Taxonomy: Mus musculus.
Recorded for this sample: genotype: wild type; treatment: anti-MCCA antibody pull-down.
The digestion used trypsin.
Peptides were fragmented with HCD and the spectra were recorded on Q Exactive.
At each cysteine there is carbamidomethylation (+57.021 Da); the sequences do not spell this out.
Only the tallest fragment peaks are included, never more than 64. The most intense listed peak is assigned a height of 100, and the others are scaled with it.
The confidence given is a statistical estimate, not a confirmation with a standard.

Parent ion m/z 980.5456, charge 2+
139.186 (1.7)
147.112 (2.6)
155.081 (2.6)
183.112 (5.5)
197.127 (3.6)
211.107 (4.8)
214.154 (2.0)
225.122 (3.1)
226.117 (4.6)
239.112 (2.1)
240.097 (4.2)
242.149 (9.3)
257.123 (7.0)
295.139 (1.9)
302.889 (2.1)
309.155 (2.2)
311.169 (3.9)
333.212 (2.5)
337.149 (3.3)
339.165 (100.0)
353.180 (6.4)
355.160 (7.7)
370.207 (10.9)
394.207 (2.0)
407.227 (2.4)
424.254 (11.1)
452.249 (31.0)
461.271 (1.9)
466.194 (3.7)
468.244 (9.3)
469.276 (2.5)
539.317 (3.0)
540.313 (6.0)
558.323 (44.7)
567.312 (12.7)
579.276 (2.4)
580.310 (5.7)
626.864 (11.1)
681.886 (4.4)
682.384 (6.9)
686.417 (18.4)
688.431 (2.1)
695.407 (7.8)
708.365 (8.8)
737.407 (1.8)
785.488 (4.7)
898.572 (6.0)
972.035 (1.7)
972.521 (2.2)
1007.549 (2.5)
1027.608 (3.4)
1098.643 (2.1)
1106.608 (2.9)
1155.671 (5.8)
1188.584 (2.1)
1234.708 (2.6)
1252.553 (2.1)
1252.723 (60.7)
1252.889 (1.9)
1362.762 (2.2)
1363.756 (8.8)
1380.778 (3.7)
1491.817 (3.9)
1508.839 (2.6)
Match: [-17.0265]-QVQLQQPGAELVKPGASVK [confident, 99%]
Modifications: cyclisation to pyroglutamate on the N-terminus; Molecular formula: C87H146N24O27; Theoretical neutral mass: 1959.0789 Da; Precursor error: -1.2 ppm; Share of listed intensity explained: 87%; Observed mass: 1959.077 Da
Annotated peaks: 147.11 [y1] | 155.08 [int PG] | 183.11 [a2] | 211.11 [b2] | 214.15 [int QL-CO] | 226.12 [int QP] | 242.15 [int QL] | 257.12 [int QQ] | 311.17 [a3] | 333.21 [y3] | 339.17 [b3] | 355.16 [int PGAE] | 370.21 [int QLQ] | 424.25 [a4] | 452.25 [b4] | 461.27 [y5] | 468.24 [int PGAEL] | 469.28 [int VQLQ] | 540.31 [y6-H2O] | 558.32 [y6] | 567.31 [int PGAELV] | 580.31 [b5] | 626.86 [y13^2+] | 681.89 [y14-H2O^2+] | 682.38 [y14-NH3^2+] | 686.42 [y7] | 708.37 [b6] | 785.49 [y8] | 898.57 [y9] | 972.04 [precursor-NH3^2+] | 1027.61 [y10] | 1098.64 [y11] | 1155.67 [y12] | 1234.71 [y13-H2O] | 1252.72 [y13] | 1362.76 [y14-H2O] | 1363.76 [y14-NH3] | 1380.78 [y14] | 1491.82 [y15-NH3] | 1508.84 [y15]